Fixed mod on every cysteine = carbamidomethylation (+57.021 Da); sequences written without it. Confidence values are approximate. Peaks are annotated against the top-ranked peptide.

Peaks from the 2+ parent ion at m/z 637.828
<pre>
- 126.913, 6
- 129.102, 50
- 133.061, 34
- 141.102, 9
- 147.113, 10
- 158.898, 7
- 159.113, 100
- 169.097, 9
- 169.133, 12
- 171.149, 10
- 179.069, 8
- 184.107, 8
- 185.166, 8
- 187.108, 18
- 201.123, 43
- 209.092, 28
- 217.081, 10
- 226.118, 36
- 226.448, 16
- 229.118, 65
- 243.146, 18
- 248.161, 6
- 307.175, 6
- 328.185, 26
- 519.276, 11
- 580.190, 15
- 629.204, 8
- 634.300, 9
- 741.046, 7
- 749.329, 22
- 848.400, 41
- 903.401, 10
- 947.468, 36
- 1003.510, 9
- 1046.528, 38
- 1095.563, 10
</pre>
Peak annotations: 147.113 is y1 | 519.276 is y5 | 634.300 is y6 | 749.329 is y7 | 848.400 is y8 | 947.468 is y9 | 1046.528 is y10 | 229.118 is b2 | 328.185 is b3 | 129.102 is y1-H2O | 201.123 is a2
Proposed peptide: VEVVVDDSAVDK 0.99
Theoretical neutral mass: 1273.6402 Da | Explained intensity: 46% | Cleavages seen: 7 of 11 | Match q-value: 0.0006 | Observed mass: 1273.641 Da

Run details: Recorded for this sample: organism: Mycobacterium smegmatis; material: cell lysate immunoprecipitate; treatment: anti-FLAG pull-down; time: 12 h growth. The proteins had been digested by trypsin. Acquisition: HCD on orbitrap.